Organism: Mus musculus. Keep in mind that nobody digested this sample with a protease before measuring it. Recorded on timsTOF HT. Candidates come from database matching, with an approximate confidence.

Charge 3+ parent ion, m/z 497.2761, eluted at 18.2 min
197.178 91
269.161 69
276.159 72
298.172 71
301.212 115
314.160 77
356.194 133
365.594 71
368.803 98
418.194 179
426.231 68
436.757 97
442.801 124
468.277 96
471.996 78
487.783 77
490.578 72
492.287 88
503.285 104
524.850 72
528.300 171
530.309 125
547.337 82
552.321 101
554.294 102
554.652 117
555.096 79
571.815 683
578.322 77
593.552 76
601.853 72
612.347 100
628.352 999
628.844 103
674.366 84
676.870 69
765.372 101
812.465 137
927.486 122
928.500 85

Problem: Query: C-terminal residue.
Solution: H = histidine.

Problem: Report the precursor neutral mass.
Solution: 1488.806 Da. Working: subtract the proton mass 1.00728 from the m/z, then multiply by 3.

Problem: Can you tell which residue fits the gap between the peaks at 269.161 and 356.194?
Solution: That is a gap of 87.033, so it matches serine (S) (residue mass 87.032).

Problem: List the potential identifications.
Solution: SFISKDSIQKSLH, probability 99%

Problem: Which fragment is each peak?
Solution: {"269.161": "y2", "356.194": "y3", "418.194": "int(SKDS)", "528.300": "y9^2", "571.815": "y10^2", "612.347": "y5", "628.352": "y11^2", "765.372": "b7", "812.465": "y7", "927.486": "y8"}

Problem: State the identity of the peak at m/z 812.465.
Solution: m/z 812.465 corresponds to y7, i.e. the last 7 residues (SIQKSLH), charge 1+.

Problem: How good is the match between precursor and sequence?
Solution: Against the calculated m/z of 497.2718, the error is +8.6 ppm.

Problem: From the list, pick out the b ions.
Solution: b7.